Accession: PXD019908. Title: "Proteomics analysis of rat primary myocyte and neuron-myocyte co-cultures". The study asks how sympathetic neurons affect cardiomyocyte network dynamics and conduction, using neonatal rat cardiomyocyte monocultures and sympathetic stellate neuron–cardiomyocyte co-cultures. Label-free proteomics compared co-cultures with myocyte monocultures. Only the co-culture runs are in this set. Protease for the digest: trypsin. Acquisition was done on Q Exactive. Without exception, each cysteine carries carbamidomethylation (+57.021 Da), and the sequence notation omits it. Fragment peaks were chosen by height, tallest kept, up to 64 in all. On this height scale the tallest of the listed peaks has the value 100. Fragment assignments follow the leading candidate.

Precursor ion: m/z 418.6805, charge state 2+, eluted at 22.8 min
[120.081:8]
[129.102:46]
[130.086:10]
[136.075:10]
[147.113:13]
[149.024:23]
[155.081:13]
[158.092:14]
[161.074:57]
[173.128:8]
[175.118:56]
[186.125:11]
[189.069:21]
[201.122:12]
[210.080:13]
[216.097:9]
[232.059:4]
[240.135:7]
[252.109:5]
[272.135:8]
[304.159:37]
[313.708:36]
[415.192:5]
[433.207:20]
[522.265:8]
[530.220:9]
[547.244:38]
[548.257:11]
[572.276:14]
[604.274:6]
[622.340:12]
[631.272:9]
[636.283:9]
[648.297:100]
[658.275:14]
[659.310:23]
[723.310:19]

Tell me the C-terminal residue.
Arginine (R).

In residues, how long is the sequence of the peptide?
It has 7 residues.

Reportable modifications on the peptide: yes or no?
No, none.

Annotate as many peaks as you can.
175.118: y1 +R, 304.159: y2 +E, 433.207: y3 +E, 547.244: y4 +N, 648.297: y5 +T, 189.069: b2 +GM, 158.092: y1-NH3, 415.192: y3-H2O, 530.220: y4-NH3, 631.272: y5-NH3, 161.074: a2, 216.097: TN internal

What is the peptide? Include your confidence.
GMTNEER
Probability: 99%
Alternatives: none

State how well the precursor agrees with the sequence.
The mass error is -3.5 ppm, as the calculated m/z is 418.6820.

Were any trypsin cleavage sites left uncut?
No.